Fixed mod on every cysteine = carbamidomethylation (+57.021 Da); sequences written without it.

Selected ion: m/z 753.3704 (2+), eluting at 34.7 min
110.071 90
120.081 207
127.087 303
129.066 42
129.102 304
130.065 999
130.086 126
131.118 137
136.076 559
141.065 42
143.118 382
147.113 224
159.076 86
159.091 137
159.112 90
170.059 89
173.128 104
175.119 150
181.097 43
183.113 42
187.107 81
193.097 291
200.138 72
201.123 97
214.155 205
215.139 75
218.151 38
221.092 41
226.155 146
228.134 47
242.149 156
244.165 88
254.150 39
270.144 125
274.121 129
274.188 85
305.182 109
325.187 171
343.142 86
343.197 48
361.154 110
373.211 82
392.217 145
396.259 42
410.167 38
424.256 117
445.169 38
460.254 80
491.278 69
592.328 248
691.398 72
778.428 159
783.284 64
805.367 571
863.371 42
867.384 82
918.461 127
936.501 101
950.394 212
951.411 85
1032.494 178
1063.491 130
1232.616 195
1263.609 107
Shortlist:
- ICSLNLPSEESTR 99%
Mods: only the fixed ones | Mass error: +4.7 ppm | Intensity explained: 16% | Taxon: Homo sapiens | Order not fixed by the main ion series: I1-C2, P7-T12
Peak identities: 805.367 y7, 1232.616 y11, 1032.494 y9, 175.119 y1, 274.121 b2, 918.461 y8, 361.154 b3, 343.142 b3-H2O

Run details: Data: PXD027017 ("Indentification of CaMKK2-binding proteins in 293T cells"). The origin of the sample is Homo sapiens. Recorded for this sample: strain: HEK293T; material: cells; genotype: Flag empty vector; treatment: pull-down control (Flag empty vector); extract: anti-Flag immunoprecipitate. The proteins were cleaved with trypsin. Tandem mass spectra were obtained on Q Exactive by means of HCD fragmentation.